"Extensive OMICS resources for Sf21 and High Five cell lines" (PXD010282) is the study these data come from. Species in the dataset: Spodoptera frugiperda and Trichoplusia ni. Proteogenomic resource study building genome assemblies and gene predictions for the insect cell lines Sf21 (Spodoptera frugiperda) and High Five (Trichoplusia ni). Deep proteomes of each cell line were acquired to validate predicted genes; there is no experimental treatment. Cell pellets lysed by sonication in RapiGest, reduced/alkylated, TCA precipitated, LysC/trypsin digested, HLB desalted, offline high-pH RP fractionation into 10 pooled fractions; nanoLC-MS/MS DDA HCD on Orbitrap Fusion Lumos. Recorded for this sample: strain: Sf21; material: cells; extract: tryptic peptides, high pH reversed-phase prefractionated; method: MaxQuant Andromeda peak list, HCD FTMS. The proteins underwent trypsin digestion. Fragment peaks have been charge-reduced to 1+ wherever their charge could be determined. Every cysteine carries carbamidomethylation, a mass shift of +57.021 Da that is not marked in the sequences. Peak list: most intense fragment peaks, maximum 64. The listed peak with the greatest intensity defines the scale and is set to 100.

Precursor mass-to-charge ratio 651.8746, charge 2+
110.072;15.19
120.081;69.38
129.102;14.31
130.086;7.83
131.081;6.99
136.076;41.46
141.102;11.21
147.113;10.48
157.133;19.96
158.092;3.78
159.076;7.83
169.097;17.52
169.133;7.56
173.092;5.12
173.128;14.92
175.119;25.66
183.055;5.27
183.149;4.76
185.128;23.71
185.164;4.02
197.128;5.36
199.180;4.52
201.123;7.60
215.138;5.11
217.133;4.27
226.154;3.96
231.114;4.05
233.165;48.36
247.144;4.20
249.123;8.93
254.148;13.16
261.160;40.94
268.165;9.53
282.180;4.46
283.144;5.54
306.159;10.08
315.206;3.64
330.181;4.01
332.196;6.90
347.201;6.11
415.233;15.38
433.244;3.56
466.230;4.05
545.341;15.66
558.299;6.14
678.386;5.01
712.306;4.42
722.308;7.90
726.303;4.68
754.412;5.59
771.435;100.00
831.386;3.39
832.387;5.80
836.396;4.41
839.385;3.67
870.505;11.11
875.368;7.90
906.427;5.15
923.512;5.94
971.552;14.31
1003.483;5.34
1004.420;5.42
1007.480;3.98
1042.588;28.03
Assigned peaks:
175.119 y1
545.341 y5
771.435 y7
870.505 y8
971.552 y9
1042.588 y10
261.160 b2
332.196 b3
433.244 b4
158.092 y1-NH3
754.412 y7-NH3
415.233 b4-H2O
233.165 a2
157.133 int(LA-CO)
169.133 int(VP-CO)
173.092 int(AT)
173.128 int(TV-CO)
185.128 int(LA)
197.128 int(VP)
201.123 int(TV)
120.081 immonium F
Match: FLATVPEGSIIR (prob. 99%)
Modified residues: none
Elemental formula: C60H99N15O17
Calculated mass: 1301.7343 Da
Explained intensity: 60%
Observed mass: 1301.735 Da